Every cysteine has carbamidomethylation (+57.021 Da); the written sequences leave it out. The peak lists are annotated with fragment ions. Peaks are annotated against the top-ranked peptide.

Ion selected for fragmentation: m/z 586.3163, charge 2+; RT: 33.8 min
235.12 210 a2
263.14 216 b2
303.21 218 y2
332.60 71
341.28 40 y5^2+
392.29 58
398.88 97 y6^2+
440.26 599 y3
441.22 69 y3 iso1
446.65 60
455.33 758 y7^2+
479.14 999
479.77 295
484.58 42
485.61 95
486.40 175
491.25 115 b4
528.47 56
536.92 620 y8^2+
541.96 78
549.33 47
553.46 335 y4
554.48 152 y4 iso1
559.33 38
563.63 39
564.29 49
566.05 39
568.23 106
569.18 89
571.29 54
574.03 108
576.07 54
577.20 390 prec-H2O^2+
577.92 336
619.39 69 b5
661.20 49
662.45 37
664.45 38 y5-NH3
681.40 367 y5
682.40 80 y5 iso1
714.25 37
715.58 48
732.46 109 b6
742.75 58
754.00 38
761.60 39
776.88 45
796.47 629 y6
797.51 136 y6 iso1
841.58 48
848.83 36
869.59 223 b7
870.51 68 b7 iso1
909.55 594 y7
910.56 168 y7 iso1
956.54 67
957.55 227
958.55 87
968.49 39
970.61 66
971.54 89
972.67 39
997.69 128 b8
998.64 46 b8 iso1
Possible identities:
#1 VYLDQIHQR (prob. 0.99)
Modified residues: none | Precursor error: +3.0 ppm | Cleavages seen: 8 of 8 | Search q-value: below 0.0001 | Protein match: Dynamin N-terminal domain-containing protein (NWMN_1351, A0A0H3KGG7) | Location: 978-986 | Species: Staphylococcus aureus | Measured neutral mass: 1170.618 Da | Residues whose order the peaks leave open: none

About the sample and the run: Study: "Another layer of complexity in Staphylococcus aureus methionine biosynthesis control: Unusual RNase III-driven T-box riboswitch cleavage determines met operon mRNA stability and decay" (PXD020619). The analysed material came from Staphylococcus aureus subsp. aureus str. Newman. Recorded for this sample: strain: Newman; material: cells; medium: chemically defined medium without methionine; treatment: methionine addition after methionine deprivation; dose: 10 mM methionine; time: 240 min after methionine addition; method: Orbitrap Elite, label-free. Enzyme: trypsin. Fragmentation by CID. Fragment m/z values are accurate only to about 0.5.